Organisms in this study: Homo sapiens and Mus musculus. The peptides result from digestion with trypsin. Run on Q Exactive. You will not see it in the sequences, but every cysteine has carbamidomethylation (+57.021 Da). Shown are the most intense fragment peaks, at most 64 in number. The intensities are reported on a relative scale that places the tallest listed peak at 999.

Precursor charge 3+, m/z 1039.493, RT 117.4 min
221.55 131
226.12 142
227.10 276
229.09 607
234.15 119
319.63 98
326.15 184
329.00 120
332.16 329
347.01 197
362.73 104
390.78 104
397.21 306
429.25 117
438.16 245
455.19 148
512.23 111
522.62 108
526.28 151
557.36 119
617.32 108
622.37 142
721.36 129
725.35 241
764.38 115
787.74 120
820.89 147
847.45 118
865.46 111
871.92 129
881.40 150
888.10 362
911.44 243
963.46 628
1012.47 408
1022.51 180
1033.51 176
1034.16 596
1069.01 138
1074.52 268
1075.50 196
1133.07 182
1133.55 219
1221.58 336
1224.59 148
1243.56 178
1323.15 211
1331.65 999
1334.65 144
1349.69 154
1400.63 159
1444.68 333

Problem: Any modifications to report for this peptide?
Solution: None to report.

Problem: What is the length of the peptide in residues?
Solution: Its length is 26 residues.

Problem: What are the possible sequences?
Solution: NNPEPWNKLGPNDQYKFYSVNVDYSK
ID confidence: high
Other contenders: -

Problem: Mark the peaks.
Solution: y2 at 234.15; y3 at 397.21; y4 at 512.23; y6 at 725.35; y8 at 911.44; y9 at 1074.52; y10 at 1221.58; y11 at 1349.69; y13++ at 820.89; y17++ at 1012.47; y18++ at 1069.01; y19++ at 1133.07; y22++ at 1331.65; y24++ at 1444.68; y24+++ at 963.46; b2 at 229.09; b3 at 326.15; b4 at 455.19; y22-NH3++ at 1323.15; b4-NH3 at 438.16; b10-NH3 at 1133.55; precursor-H2O+++ at 1033.51; int(PE) at 227.10; int(PWNK) at 526.28